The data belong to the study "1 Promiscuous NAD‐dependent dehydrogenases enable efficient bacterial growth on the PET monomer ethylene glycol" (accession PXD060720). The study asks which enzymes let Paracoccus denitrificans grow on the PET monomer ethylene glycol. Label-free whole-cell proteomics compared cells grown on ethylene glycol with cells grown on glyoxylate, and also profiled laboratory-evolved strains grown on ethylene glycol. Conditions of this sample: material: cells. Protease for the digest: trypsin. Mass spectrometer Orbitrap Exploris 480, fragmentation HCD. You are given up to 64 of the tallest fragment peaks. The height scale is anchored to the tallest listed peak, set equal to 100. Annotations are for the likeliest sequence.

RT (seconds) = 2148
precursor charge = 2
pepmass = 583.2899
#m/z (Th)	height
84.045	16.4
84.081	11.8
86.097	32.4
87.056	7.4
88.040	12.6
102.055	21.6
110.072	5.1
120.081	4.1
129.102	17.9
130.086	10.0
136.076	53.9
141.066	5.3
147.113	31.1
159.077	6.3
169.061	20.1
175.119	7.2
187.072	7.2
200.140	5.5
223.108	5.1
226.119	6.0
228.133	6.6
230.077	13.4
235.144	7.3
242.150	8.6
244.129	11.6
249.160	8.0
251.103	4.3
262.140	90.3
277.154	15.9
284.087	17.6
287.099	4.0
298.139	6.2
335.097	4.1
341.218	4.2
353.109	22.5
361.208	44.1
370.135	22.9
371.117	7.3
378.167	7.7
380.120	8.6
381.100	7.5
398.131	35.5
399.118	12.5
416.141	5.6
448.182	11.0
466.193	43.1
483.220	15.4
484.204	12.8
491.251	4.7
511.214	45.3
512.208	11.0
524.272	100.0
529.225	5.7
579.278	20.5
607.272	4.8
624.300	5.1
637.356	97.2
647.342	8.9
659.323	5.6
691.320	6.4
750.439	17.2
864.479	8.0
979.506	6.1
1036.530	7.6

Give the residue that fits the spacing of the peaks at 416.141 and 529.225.
The residue matching the gap of 113.084 is leucine or isoleucine (L/I), residue mass 113.084.

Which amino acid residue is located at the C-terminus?
K, that is, lysine.

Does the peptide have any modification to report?
No modification to report.

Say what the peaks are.
  84.045 imm E-H2O
  84.081 imm K-NH3
  86.097 imm L/I
  87.056 imm N
  88.040 imm D
  102.055 a1
  129.102 y1-H2O
  130.086 y1-NH3
  136.076 imm Y
  147.113 y1
  159.077 a2
  169.061 b2-H2O
  187.072 b2
  200.140 int. NI-CO
  228.133 int. NI
  230.077 int. DN
  244.129 y2-H2O
  249.160 int. IY-CO
  262.140 y2
  277.154 int. IY
  284.087 b3-H2O
  287.099 int. GDN
  341.218 int. NII
  361.208 y3
  378.167 int. YVD
  398.131 b4-H2O
  399.118 b4-NH3
  416.141 b4
  491.251 int. IYVD
  511.214 b5-H2O
  524.272 y4
  529.225 b5
  624.300 b6-H2O
  637.356 y5
  750.439 y6
  864.479 y7
  979.506 y8
  1036.530 y9

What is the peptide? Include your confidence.
EGDNIIYVDK, secure